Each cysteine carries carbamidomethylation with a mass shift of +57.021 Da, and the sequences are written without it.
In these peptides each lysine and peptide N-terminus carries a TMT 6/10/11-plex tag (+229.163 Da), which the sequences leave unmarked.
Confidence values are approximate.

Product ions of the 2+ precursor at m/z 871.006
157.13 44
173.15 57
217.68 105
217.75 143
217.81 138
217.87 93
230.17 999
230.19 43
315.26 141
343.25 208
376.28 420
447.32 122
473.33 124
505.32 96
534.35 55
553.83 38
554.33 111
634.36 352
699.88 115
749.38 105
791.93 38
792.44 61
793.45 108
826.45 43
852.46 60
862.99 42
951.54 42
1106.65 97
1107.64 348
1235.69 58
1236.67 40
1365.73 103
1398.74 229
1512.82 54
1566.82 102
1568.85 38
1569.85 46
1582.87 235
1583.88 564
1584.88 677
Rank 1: IYEKDEEK [0.99]
Mods: only the fixed ones | Theoretical neutral mass: 1739.9914 Da | Intensity explained: 53% | Bonds covered: 7 of 7 | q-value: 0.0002 | Organism: Homo sapiens | Neutral mass: 1739.997 Da | Stretches of unproven order: none
Ion assignments: y1 = 376.28; y2 = 505.32; y3 = 634.36; y4 = 749.38; y5 = 1106.65; y5++ = 553.83; y6 = 1235.69; y7 = 1398.74; y7++ = 699.88; b1 = 343.25; b5 = 1107.64; b5++ = 554.33; b6 = 1236.67; b7 = 1365.73; a1 = 315.26; tag ion = 230.17

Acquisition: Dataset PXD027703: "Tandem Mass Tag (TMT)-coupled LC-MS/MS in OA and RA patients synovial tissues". The sample derives from Homo sapiens. Sample conditions: run type: fraction series; material: synovial tissue; mixed groups: rheumatoid arthritis pools and osteoarthritis pools; extract: high pH reversed-phase peptide fraction. Digest: trypsin. Instrument and fragmentation method: Q Exactive, HCD.